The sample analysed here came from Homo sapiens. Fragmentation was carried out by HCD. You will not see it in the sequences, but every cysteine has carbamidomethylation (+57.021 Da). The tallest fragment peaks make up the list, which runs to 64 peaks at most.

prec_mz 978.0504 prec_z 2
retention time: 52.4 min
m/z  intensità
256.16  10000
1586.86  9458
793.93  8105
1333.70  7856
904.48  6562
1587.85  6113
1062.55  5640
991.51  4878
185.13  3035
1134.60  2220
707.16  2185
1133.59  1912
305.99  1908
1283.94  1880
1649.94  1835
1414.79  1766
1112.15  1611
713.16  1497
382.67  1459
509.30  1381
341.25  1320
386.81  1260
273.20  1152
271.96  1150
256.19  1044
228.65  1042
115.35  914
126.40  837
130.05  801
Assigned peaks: y8 at 904.48, y9 at 991.51, y10 at 1062.55, y11 at 1133.59, y13 at 1333.70, y16 at 1586.86, y16 2+ at 793.93, b2 at 185.13, b3 at 256.16, y14-H2O at 1414.79, y11 iso1 at 1134.60
Putative peptide: LAALPGVSLAASPVVAEYAR (90%)
Modified residues: none
Chemical formula: C89H147N23O26
Mass error: -1.3 ppm
Bonds covered: 8 of 19
Residues the ladder does not order: L1-A2, P5-V7, S8-L9, P13-R20